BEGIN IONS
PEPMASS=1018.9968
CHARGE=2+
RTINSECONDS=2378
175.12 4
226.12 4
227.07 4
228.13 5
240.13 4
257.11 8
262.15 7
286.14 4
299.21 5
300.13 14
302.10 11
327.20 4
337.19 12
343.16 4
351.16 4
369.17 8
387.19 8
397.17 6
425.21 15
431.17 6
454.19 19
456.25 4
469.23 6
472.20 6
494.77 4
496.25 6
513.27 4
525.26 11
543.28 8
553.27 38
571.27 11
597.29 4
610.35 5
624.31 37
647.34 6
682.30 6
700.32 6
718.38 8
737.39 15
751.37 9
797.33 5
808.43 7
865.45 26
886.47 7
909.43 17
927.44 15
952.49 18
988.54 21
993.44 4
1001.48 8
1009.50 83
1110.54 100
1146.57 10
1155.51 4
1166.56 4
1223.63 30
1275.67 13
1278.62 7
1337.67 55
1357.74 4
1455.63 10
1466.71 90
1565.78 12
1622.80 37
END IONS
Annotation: y1 at 175.12, y2 at 262.15, y3 at 425.21, y4 at 496.25, y5 at 553.27, y6 at 624.31, y7 at 737.39, y8 at 808.43, y9 at 865.45, y10 at 952.49, y11 at 1009.50, y12 at 1110.54, y13 at 1223.63, y14 at 1337.67, y15 at 1466.71, y16 at 1565.78, y17 at 1622.80, b3 at 302.10, b5 at 472.20, b6 at 571.27, b7 at 700.32, b9 at 927.44, b2-H2O at 227.07, b4-H2O at 397.17, b5-H2O at 454.19, b7-H2O at 682.30, b8-NH3 at 797.33, b9-H2O at 909.43, b12-NH3 at 1155.51, a6 at 543.28, int(NL) at 228.13, int(DGL) at 286.14, int(GLGV) at 327.20, int(VEN) at 343.16, int(VENL) at 456.25
Top hit: EDGLGVENLTGSGAIAGAYSR, probability 99%
Modified residues: none
Molecular formula: C85H137N25O33
Theoretical neutral mass: 2035.9811 Da
Mass error: -1.0 ppm
Bonds covered: 18 of 20
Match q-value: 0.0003

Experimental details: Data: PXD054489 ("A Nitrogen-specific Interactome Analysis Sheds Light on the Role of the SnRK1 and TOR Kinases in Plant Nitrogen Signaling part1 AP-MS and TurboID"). The specimen is from Arabidopsis thaliana. Sample conditions: strain: PSB-D cell culture; material: cell suspension culture cells. The protease used was trypsin. The mass spectrometer used for acquisition was Q Exactive.